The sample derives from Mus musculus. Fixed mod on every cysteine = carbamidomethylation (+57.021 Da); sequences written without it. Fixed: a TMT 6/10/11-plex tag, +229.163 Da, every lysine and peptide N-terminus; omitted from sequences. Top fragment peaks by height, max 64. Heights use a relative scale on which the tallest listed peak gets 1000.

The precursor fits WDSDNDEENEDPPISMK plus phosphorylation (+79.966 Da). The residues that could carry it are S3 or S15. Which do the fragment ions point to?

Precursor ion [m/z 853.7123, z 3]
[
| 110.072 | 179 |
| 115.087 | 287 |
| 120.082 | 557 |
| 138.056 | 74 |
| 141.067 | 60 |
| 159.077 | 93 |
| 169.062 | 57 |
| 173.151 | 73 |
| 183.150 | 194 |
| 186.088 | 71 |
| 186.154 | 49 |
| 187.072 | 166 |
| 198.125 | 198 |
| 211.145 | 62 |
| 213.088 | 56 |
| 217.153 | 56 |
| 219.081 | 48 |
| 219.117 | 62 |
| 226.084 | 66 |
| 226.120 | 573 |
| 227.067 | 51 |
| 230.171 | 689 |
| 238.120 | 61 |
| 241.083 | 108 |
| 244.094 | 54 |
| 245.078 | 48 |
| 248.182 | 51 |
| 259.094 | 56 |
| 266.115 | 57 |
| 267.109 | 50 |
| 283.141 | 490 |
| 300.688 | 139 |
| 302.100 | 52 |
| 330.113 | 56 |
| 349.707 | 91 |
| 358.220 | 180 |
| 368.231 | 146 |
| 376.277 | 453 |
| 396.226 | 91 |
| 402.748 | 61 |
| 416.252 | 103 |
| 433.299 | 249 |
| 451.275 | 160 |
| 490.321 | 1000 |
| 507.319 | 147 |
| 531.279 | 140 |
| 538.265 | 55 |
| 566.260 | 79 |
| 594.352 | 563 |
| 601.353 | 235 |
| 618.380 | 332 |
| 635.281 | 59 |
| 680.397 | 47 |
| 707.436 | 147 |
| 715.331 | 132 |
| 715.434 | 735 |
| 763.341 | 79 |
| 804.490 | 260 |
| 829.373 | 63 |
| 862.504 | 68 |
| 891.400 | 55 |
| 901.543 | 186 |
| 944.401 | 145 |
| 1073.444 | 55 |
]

The location is S3: WDS[Phospho]DNDEENEDPPISMK. The evidence from y3 at 594.352, y5 at 804.490 and y6 at 901.543 fits S3 and not S15.

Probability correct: 90%
Assignments: {"230.171": "cleaved tag", "376.277": "y1", "402.748": "y5(2+)", "416.252": "b1", "451.275": "y6(2+)", "507.319": "y2", "531.279": "b2", "594.352": "y3", "707.436": "y4", "715.331": "b4-H3PO4", "804.490": "y5", "829.373": "b5-H3PO4", "901.543": "y6", "944.401": "b6-H3PO4", "1073.444": "b7-H3PO4"}